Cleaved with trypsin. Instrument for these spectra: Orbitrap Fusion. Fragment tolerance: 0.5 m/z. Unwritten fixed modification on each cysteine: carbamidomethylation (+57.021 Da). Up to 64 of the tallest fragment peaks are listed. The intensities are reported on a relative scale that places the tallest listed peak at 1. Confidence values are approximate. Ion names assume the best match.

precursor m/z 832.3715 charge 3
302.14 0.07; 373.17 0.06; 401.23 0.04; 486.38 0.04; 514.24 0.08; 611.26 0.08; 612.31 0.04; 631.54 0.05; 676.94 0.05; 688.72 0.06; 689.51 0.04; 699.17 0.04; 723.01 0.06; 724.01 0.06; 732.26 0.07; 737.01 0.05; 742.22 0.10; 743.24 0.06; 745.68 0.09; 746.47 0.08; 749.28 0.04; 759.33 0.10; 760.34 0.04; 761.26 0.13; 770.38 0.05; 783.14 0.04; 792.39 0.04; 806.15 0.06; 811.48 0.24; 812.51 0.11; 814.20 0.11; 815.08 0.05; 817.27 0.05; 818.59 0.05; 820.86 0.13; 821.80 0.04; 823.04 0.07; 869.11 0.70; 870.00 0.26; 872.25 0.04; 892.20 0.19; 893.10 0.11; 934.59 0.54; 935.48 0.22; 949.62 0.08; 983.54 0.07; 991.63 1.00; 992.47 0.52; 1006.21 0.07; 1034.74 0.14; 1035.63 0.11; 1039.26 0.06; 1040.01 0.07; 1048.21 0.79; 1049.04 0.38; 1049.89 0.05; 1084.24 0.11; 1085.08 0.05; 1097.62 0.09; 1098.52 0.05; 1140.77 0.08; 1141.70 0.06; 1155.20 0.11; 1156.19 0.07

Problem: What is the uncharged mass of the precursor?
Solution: 2494.093 Da, i.e. (m/z − 1.00728) × 3.

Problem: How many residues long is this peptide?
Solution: Residues: 21.

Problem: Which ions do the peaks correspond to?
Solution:
302.14	b3
401.23	b4
514.24	b5
611.26	b6-NH3
612.31	b6-NH3 13C
631.54	y10++
742.22	b7-NH3
743.24	b7-NH3 13C
745.68	y12++
759.33	b7
760.34	b7 13C
811.48	y13++
869.11	y14++
934.59	y15++
991.63	y16++
1048.21	y17++
1097.62	y18++ or y9-NH3
1155.20	y19++

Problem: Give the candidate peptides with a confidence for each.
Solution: GEDVLNMDMNDFDHIM(ox)SINLR
P(correct): 0.95

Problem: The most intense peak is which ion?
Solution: The ion y16++ accounts for m/z 991.63: the last 16 residues (NMDMNDFDHIMSINLR), charge 2+.

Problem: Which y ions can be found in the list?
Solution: y10, y12, y13, y14, y15, y16, y17 and y19.

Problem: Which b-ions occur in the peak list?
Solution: b3, b4, b5 and b7.

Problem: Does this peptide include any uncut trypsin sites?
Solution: Zero missed sites.